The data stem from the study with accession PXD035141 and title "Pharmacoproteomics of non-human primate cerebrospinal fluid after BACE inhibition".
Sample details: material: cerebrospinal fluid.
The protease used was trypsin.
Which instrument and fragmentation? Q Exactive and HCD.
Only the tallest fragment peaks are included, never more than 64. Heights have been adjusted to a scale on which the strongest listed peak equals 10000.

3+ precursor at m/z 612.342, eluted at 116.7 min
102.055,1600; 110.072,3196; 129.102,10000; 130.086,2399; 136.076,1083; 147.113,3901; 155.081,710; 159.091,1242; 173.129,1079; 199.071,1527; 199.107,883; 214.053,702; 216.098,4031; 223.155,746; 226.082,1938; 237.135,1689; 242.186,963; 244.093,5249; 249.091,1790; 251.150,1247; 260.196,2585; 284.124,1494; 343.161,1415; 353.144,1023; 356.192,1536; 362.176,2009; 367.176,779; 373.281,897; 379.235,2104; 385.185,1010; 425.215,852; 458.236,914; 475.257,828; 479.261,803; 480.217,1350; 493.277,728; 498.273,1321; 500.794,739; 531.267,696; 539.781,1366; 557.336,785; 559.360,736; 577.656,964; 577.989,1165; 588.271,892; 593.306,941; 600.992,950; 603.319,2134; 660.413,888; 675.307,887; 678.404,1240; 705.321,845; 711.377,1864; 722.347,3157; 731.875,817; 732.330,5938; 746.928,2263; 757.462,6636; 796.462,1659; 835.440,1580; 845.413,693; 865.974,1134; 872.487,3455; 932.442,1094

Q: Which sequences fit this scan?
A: NEVHLEIKDPTWIIK, almost certain

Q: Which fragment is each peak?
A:
129.102: y1-H2O
757.462: y6
244.093: b2
216.098: a2
147.113: y1
872.487: y7
110.072: H immonium
722.347: b6
260.196: y2
130.086: y1-NH3
746.928: y12++
379.235: y6++
226.082: b2-H2O
237.135: int VH
796.462: y13++
102.055: E immonium
835.440: b7
343.161: b3
539.781: b9++
480.217: b4
498.273: int PTWI
251.150: int HL
159.091: W immonium
678.404: y11++
385.185: int PTW
242.186: y2-H2O
593.306: b5
373.281: y3
660.413: y5
199.107: int PT
705.321: b6-NH3
731.875: b12++
479.261: int EVHL
557.336: y9++
367.176: int PTW-H2O
223.155: int HL-CO
500.794: y8++
559.360: y4
493.277: int HLEI
531.267: b9-NH3++

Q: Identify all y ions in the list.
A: y1, y2, y3, y4, y5, y6, y7, y8, y9, y11, y12 and y13.